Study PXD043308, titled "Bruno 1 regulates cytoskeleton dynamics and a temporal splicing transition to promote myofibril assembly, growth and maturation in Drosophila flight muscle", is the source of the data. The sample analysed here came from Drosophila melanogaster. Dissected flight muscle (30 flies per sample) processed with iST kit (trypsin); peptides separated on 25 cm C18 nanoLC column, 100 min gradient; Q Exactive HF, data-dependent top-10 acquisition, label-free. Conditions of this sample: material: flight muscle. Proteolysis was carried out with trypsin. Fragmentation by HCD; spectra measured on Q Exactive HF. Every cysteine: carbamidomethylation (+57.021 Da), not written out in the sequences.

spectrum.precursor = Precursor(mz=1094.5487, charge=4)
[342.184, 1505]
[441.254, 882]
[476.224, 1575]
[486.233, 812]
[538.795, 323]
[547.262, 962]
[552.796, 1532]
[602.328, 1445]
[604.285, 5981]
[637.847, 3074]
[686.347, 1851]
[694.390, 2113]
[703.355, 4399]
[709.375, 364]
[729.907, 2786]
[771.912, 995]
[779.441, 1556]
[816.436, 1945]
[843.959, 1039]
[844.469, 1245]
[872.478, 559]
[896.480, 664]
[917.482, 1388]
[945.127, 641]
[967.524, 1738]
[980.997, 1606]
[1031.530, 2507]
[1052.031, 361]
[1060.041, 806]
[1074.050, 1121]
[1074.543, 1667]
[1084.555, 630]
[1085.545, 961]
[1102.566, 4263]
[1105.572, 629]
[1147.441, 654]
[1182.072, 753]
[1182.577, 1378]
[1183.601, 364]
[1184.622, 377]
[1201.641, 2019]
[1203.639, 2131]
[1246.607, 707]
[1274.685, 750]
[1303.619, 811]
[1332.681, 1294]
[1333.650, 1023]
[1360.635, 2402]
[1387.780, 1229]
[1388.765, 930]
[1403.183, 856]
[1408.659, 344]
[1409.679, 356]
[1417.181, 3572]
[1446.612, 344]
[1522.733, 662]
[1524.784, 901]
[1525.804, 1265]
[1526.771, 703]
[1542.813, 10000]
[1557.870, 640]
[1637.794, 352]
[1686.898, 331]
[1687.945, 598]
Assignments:
476.224: y3
547.262: y4
604.285: y5
703.355: y6
816.436: y7
917.482: y8
1031.530: y9
1102.566: y10
1201.641: y11
1332.681: y12
1542.813: y14
771.912: y14(2+)
486.233: b4
686.347: b6
896.480: b8
967.524: b9
552.796: b10(2+)
1203.639: b11
602.328: b11(2+)
1274.685: b12
637.847: b12(2+)
1387.780: b13
694.390: b13(2+)
729.907: b14(2+)
1557.870: b15
779.441: b15(2+)
1686.898: b16
843.959: b16(2+)
872.478: b17(2+)
980.997: b19(2+)
1074.050: b20(2+)
1182.072: b22(2+)
1303.619: b24(2+)
1360.635: b25(2+)
1417.181: b26(2+)
945.127: b26(3+)
1084.555: y10-H2O
1085.545: y10-NH3
1184.622: y11-NH3
1524.784: y14-H2O
1525.804: y14-NH3
1408.659: b26-NH3(2+)
342.184: internal-PLM
441.254: internal-PLMV
844.469: b16(2+) isotope
1074.543: b20(2+) isotope
1182.577: b22(2+) isotope
Putative IDs:
#1 VRDDSLPLAHVAIAVEGCGWTDQDNIPLMVANTLVGAWDR: 99%
Error: +3.0 ppm
Intensity explained: 89%
Bond coverage: 28 of 39
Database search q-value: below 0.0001
Protein: Mitochondrial-processing peptidase subunit beta (UQCR-C1, Q9VFF0)
Protein positions: 267-306
Species: Drosophila melanogaster
Measured neutral mass: 4374.166 Da